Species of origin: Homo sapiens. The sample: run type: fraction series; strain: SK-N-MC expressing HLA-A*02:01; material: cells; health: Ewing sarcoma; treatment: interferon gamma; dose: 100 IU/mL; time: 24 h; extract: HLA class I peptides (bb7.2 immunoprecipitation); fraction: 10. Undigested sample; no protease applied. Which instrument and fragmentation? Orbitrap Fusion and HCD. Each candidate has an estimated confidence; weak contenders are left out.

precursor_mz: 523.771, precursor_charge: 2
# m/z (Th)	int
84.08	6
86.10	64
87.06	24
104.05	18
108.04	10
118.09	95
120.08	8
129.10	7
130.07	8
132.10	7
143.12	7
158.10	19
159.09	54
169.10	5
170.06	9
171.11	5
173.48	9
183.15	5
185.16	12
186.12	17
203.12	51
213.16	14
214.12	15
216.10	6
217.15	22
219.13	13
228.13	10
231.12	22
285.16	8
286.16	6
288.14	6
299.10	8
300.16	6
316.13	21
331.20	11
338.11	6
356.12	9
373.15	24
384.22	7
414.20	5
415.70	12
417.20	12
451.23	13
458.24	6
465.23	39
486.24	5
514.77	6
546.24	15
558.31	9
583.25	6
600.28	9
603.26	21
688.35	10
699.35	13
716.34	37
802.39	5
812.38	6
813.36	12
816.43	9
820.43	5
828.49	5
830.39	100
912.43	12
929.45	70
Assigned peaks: [(118.09, "y1"), (217.15, "y2"), (331.20, "y3"), (816.43, "y7"), (231.12, "b2"), (417.20, "b3"), (546.24, "b4"), (603.26, "b5"), (716.34, "b6"), (830.39, "b7"), (929.45, "b8"), (812.38, "b7-H2O"), (813.36, "b7-NH3"), (912.43, "b8-NH3"), (203.12, "a2"), (688.35, "a6"), (802.39, "a7"), (514.77, "p-H2O++"), (143.12, "int. GL-CO"), (171.11, "int. GL"), (186.12, "int. NV-CO"), (214.12, "int. NV"), (228.13, "int. LN"), (285.16, "int. GLN"), (286.16, "int. VW"), (288.14, "int. WE-CO"), (300.16, "int. EGL"), (316.13, "int. WE"), (373.15, "int. WEG"), (384.22, "int. GLNV"), (414.20, "int. EGLN"), (486.24, "int. WEGL"), (86.10, "L/I immonium"), (87.06, "N immonium"), (104.05, "M immonium"), (159.09, "W immonium")]
ID: MVWEGLNVV
Confidence in the match: 99%
Monoisotopic mass: 1045.5267 Da
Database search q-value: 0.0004
Observed mass: 1045.527 Da
Residues whose order the peaks leave open: M1-V2